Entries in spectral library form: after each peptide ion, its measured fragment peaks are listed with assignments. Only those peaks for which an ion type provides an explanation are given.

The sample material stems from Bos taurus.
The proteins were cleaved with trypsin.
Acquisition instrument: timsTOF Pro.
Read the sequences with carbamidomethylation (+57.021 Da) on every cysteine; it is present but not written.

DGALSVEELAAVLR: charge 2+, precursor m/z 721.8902
244.092 11 b3
272.157 4 internal ALS
288.200 4 y2
387.269 11 y3
426.194 25 b5-H2O
458.301 14 y4
525.266 18 b6-H2O
529.342 38 y5
543.274 7 b6
591.840 4 y11-NH3++
642.423 33 y6
753.452 2 y7-H2O
771.464 45 y7
882.492 2 y8-H2O
896.432 2 b9-H2O
900.506 100 y8
999.576 56 y9
1068.598 3 y10-H2O
1086.608 93 y10
Est. probability: 0.99

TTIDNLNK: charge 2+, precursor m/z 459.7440
243.144 9 y2-H2O
244.126 6 y2-NH3
374.236 18 y3
456.241 15 internal IDNL
488.277 50 y4
586.271 5 y5-NH3
603.305 85 y5
640.328 4 b6-H2O
699.363 8 y6-NH3
716.388 100 y6
817.433 50 y7
Est. probability: 0.99

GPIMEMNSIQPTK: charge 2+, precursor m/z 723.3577
268.166 36 b3
315.164 10 internal NSI
327.201 8 y3-H2O
345.213 90 y3
456.242 13 y4-NH3
473.267 21 y4
528.247 13 b5
581.267 13 y10-NH3++
659.287 9 b6
673.387 20 y6
694.848 35 y12++
787.420 43 y7
918.477 21 y8
956.427 15 b9-NH3
1047.508 100 y9
1101.507 16 b10
1178.552 72 y10
1291.651 8 y11
Est. probability: 0.99